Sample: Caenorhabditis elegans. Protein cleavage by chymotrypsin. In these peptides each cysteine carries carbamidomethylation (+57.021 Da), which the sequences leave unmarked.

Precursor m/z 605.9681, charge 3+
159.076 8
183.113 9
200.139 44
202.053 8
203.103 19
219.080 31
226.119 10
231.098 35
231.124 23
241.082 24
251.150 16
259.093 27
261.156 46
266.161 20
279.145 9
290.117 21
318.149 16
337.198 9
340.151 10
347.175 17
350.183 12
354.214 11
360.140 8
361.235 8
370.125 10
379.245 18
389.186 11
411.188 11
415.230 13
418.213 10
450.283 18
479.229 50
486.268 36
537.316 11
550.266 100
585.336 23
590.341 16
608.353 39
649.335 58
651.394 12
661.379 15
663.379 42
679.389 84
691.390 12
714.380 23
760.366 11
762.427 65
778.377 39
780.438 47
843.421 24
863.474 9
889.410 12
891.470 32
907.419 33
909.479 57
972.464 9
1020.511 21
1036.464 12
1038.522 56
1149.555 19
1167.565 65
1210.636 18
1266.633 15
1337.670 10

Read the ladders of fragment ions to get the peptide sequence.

The precursor is at m/z 605.9681, its charge is 3+, and its neutral mass is 1814.882 Da.

y fragments, read from the C-terminus, starting with one water and one proton (19.018):
y2 261.156: +242.138 = tentatively E + L/I, or K + N, order unknown
y4 479.229: +218.073 = tentatively A + M(+15.99), or M + S, order unknown
y5 550.266: +71.037 = A
y6 649.335: +99.069 = V
y7 778.377: +129.042 = E
y8 907.419: +129.042 = E
y9 1036.464: +129.045 = E
Spacing between the final y ion and MH+: 779.43 = an unassigned stretch

From the N-terminus, the b series, with one proton (1.007) as its origin:
b2 266.161: +265.154 = tentatively H + K, order unknown
b3 379.245: +113.084 = L/I
b4 450.283: +71.038 = A
b5 537.316: +87.033 = S
b6 608.353: +71.037 = A
b7 679.389: +71.036 = A
b8 780.438: +101.049 = T
b9 909.479: +129.041 = E
b10 1038.522: +129.043 = E
b11 1167.565: +129.043 = E
b12 1266.633: +99.068 = V
b13 1337.670: +71.037 = A

Putting the steps together: [265.154]LASAATEEEVA[218.073][242.138]. This is not a full sequence. Each L may be isoleucine.

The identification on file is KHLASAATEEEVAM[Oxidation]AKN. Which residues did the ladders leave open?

265.154 = KH (calculated 265.154)
218.073 = M[Oxidation]A (calculated 218.073)
242.138 = KN (calculated 242.138)
Peptide mass: 1814.883 Da (calculated).

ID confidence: fairly high, 90%
Other possibilities: HKLASAATEEEVAM[Oxidation]AKN: very low, 5%
Labelled peaks under the best match: 159.076 [internal AS] | 200.139 [internal AK] | 203.103 [internal TE-CO] | 219.080 [internal AM[Oxidation]] | 231.098 [internal TE] | 241.082 [internal EE-H2O] | 251.150 [internal HL] | 259.093 [internal EE] | 261.156 [y(2)] | 266.161 [b(2)] | 290.117 [internal AM[Oxidation]A] | 318.149 [internal VAM[Oxidation]] | 347.175 [internal M[Oxidation]AK] | 360.140 [internal TEE] | 361.235 [b(3)-H2O] | 379.245 [b(3)] | 389.186 [internal VAM[Oxidation]A] | 415.230 [y(4)-CH4SO] | 418.213 [internal AM[Oxidation]AK] | 450.283 [b(4)] | 479.229 [y(4)] | 486.268 [y(5)-CH4SO] | 537.316 [b(5)] | 550.266 [y(5)] | 585.336 [y(6)-CH4SO] | 590.341 [b(6)-H2O] | 608.353 [b(6)] | 649.335 [y(6)] | 651.394 [a(7)] | 661.379 [b(7)-H2O] | 679.389 [b(7)] | 714.380 [y(7)-CH4SO] | 760.366 [y(7)-H2O] | 762.427 [b(8)-H2O] | 778.377 [y(7)] | 780.438 [b(8)] | 843.421 [y(8)-CH4SO] | 889.410 [y(8)-H2O] | 891.470 [b(9)-H2O] | 907.419 [y(8)] | 909.479 [b(9)] | 972.464 [y(9)-CH4SO] | 1020.511 [b(10)-H2O] | 1036.464 [y(9)] | 1038.522 [b(10)] | 1149.555 [b(11)-H2O] | 1167.565 [b(11)] | 1266.633 [b(12)] | 1337.670 [b(13)]